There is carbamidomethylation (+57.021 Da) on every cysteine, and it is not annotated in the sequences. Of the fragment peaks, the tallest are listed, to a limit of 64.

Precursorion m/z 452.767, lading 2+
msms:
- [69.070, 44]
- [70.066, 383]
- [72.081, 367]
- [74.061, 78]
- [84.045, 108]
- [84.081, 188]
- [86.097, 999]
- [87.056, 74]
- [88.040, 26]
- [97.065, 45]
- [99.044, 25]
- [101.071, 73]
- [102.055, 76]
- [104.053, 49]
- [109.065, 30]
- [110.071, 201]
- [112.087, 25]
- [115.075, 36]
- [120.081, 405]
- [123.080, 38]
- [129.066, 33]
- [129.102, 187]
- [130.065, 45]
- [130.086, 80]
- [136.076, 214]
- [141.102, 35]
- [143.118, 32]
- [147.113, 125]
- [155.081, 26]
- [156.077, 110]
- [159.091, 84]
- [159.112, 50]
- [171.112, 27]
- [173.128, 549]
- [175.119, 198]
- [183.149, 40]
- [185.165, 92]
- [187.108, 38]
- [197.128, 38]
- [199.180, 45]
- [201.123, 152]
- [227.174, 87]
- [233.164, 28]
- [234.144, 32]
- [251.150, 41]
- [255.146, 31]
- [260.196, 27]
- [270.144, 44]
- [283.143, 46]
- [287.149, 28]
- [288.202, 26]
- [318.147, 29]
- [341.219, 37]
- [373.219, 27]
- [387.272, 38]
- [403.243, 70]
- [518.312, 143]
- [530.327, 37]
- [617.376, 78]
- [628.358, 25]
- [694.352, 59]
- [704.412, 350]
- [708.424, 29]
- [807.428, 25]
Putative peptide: SLSVMLVR
Probability: 0.99
Competing matches: none close
Theoretical neutral mass: 903.5212 Da
Cleavages seen: 5 of 7
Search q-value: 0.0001
Taxon: Mus musculus
Measured neutral mass: 903.519 Da
Fragment annotation: 86.097 Imm-L/I | 173.128 a2+ | 72.081 Imm-V | 704.412 y6+ | 175.119 y1+ | 201.123 b2+ | 518.312 y4+ | 617.376 y5+ | 159.112 int SV-CO | 104.053 Imm-M | 270.144 b3-H2O+ | 387.272 y3+ | 187.108 int SV | 318.147 int SVM | 112.087 Imm-R-NH3

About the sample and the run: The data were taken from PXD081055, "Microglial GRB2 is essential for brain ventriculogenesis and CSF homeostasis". The sample material stems from Mus musculus. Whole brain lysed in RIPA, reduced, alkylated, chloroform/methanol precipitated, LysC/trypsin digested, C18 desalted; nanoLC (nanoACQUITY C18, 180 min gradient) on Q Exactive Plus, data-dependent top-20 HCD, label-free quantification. Recorded for this sample: material: whole brain; genotype: wild type (Grb2 fl/fl control). For digestion, trypsin was used. MS2 spectra: HCD, acquired on Q Exactive Plus.